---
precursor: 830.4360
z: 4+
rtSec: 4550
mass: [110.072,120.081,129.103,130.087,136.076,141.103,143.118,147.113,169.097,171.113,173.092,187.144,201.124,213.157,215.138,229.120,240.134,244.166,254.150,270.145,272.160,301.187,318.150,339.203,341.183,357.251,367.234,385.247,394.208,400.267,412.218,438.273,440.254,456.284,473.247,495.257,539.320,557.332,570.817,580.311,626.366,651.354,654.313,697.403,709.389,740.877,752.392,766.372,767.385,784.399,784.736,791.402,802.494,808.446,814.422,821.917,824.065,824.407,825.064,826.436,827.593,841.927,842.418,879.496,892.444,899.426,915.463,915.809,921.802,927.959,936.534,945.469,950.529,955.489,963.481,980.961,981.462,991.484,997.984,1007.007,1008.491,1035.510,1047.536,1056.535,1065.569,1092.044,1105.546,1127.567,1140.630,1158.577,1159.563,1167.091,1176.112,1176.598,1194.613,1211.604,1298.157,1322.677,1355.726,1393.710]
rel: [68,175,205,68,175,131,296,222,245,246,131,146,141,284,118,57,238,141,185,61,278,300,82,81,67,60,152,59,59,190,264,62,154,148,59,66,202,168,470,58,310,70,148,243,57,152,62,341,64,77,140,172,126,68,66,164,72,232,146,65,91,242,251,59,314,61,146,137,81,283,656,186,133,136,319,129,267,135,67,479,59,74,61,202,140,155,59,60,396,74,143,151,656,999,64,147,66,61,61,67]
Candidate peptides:
1. AVTIATPATAAPAAVSAATTTSAQEEPAAAPEPRK (prob. 99%)
Modifications: none
Precursor error: +1.4 ppm
Share of listed intensity explained: 64%
Protein: Serine/arginine repetitive matrix protein 1 (Srrm1, Q52KI8)
Location: 877-911
Species: Mus musculus
Order not shown by the fragments: A1-V2, P7-A10, P27-A29, P31-E32, P33-R34
Matched peaks: 129.103 y1-H2O | 130.087 y1-NH3 | 141.103 PA-CO internal | 143.118 a2 | 147.113 y1 | 169.097 PA internal | 171.113 b2 | 173.092 AT internal | 187.144 TI-CO internal | 201.124 VT internal | 215.138 TI internal | 240.134 AAP internal | 244.166 a3 | 254.150 b3-H2O | 270.145 ATP internal | 272.160 b3 | 339.203 PAAV internal | 341.183 ATPA internal | 357.251 a4 | 367.234 b4-H2O | 385.247 b4 | 400.267 y3 | 412.218 PATAA internal | 438.273 b5-H2O | 456.284 b5 | 539.320 b6-H2O | 557.332 b6 | 626.366 y5 | 697.403 y6 | 740.877 y14++ | 784.399 y24+++ | 784.736 y24+++ iso1 | 791.402 y15++ | 808.446 b9-H2O | 841.927 y16++ | 879.496 b10-H2O | 892.444 y17++ | 927.959 y18++ | 936.534 y9 | 950.529 b11-H2O | 963.481 y19++ | 997.984 y20-H2O++ | 1007.007 y20++ | 1047.536 y21-H2O++ | 1056.535 y21++ | 1065.569 y10 | 1092.044 y22++ | 1127.567 y23++ | 1167.091 y24-H2O++ | 1176.112 y24++ | 1176.598 y11-H2O | 1194.613 y11 | 1211.604 y25++ | 1322.677 y12 | 1393.710 y13

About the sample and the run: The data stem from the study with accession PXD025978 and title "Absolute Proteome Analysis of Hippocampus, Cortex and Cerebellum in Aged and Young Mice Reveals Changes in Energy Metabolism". The sample was obtained from Mus musculus. Experimental condition: strain: C57BL/10J; extract: SDS lysate, MED FASP LysC and trypsin digest. Proteins were cut into peptides with trypsin. Acquisition details: instrument Q Exactive HF, fragmentation HCD.